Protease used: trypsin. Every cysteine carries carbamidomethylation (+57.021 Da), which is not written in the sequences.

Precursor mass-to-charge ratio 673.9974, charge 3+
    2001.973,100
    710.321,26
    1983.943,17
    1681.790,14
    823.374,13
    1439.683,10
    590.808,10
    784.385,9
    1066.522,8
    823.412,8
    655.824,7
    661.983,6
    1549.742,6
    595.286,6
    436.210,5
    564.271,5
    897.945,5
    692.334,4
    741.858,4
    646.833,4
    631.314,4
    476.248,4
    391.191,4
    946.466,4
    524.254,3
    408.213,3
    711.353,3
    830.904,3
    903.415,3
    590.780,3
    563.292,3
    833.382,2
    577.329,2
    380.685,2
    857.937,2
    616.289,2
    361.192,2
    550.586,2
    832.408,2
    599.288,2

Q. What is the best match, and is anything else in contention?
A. QPLNQEMLDKIDAYWR, 0.99

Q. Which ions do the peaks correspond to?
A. y5 710.32, y13 1681.79, b7-H2O 823.37, y11 1439.68, y12++ 784.39, y8 1066.52, y6 823.41, y10++ 655.82, y12-H2O 1549.74, y4 595.29, b4-NH3 436.21, b5-NH3 564.27, y14++ 897.95, b6-H2O 692.33, b11-H2O++ 646.83, y15+++ 631.31, y7++ 476.25, y15++ 946.47, y3 524.25, y11-H2O++ 711.35, b10-NH3++ 590.78, b5-H2O 563.29, y2 361.19, y13-H2O++ 832.41, b10++ 599.29